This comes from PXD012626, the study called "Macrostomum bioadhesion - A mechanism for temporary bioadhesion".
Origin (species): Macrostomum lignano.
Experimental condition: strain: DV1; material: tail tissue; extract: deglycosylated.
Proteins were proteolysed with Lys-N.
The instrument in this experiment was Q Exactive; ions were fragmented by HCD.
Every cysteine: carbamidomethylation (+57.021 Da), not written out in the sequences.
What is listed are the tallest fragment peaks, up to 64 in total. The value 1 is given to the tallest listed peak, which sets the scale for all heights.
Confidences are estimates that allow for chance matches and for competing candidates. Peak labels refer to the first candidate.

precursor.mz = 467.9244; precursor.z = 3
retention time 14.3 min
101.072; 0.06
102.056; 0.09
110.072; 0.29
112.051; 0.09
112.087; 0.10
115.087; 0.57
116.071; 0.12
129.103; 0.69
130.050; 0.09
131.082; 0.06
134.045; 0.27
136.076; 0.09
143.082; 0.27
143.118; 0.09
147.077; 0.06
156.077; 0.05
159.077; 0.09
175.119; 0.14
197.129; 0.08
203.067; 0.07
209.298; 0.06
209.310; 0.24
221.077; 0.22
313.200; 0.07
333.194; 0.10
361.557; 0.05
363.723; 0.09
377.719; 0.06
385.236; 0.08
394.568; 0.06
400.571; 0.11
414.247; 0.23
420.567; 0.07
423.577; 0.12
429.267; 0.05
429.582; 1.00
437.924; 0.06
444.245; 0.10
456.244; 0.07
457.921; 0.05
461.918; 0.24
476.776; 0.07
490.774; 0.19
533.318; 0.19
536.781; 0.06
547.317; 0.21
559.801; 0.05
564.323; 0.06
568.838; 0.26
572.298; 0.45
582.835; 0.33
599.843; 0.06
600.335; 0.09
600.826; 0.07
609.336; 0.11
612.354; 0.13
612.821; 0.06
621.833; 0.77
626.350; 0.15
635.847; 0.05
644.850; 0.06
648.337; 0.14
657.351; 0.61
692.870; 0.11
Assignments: 134.05 y1 +D | 221.08 y2 +S | 648.34 y6 | 420.57 y11^3 | 444.25 y12^3 +A | 143.08 b2 +AA | 313.20 b6^2 | 377.72 b7^2 +E | 203.07 y2-18 | 536.78 y9-17^2 | 572.30 y10-17^2 | 621.83 y11-17^2 | 657.35 y12-17^2 | 490.77 b9-17^2 | 547.32 b10-17^2 | 582.84 b11-17^2 | 626.35 b12-17^2 | 115.09 a2 | 461.92 prec-18^3 | 131.08 int(AS-28) | 159.08 int(AS) | 102.06 imm. E | 112.09 imm. R-17
What it could be:
#1 AAVARRESRLASD (confidence 0.70)
#2 something unlisted (confidence 0.30)
Precursor neutral mass: 1400.751 Da